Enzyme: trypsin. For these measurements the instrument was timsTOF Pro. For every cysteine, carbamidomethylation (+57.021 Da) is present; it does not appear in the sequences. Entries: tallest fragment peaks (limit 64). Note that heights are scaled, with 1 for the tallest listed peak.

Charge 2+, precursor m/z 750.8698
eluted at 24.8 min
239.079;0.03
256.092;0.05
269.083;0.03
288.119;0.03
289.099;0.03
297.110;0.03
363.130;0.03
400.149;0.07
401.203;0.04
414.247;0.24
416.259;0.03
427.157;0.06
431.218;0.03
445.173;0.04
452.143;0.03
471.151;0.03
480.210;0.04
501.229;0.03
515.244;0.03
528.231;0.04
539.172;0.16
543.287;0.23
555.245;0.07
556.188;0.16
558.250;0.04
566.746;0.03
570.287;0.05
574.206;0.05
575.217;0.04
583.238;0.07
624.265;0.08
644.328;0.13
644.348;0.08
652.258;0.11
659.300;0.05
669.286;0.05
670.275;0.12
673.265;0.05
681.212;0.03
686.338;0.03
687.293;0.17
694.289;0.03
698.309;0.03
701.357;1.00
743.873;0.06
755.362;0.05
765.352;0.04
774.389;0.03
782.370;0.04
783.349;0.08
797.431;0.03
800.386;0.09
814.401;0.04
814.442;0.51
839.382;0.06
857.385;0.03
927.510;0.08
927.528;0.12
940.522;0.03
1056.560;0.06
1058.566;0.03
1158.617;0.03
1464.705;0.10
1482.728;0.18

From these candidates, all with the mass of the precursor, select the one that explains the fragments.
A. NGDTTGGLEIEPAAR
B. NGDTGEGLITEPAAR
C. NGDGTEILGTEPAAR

Answer C: NGDGTEILGTEPAAR. b and y ions matched to peaks: 2 for A, 8 for B and 12 for C.

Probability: 99%
Assigned peaks: y4 at 414.247, y5 at 543.287, y6 at 644.328, y7 at 701.357, y8 at 814.442, y9 at 927.528, y10 at 1056.560, b5 at 445.173, b6 at 574.206, b7 at 687.293, b8 at 800.386, b9 at 857.385, y8-NH3 at 797.431, b3-H2O at 269.083, b5-H2O at 427.157, b7-H2O at 669.286, b7-NH3 at 670.275, b8-H2O at 782.370, b8-NH3 at 783.349, b9-H2O at 839.382, a7 at 659.300, internal-GTE at 288.119, internal-GTEI at 401.203